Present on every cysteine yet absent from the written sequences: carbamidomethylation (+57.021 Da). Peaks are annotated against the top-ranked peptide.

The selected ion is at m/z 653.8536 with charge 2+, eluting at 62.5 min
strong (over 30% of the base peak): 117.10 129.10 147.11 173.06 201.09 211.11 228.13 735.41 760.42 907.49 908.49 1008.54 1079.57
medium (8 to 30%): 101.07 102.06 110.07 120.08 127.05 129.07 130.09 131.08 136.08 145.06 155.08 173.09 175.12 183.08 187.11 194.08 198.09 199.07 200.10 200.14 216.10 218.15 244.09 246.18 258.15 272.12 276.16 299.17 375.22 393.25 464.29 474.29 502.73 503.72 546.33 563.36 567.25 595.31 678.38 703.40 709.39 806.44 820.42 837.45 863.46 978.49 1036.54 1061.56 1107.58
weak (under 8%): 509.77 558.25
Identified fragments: y1 at 147.11 | y2 at 276.16 | y3 at 375.22 | y4 at 474.29 | y6 at 703.40 | y7 at 760.42 | y8 at 907.49 | y9 at 1008.54 | y10 at 1079.57 | b2 at 228.13 | b3 at 299.17 | y1-H2O at 129.10 | y1-NH3 at 130.09 | y2-H2O at 258.15 | y10-H2O at 1061.56 | y11-H2O++ at 595.31 | b2-NH3 at 211.11 | a2 at 200.14 | immonium Q at 101.07 | immonium E at 102.06 | immonium F at 120.08
Likeliest peptide: VQATFGTQVVEK - 99%
Monoisotopic mass: 1305.6929 Da
Intensity explained: 44%
Bonds covered: 9 of 11
Precursor neutral mass: 1305.693 Da
Residues whose order the peaks leave open: V1-Q2, T7-Q8

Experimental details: Origin (species): Homo sapiens. Precursor fragmentation: HCD.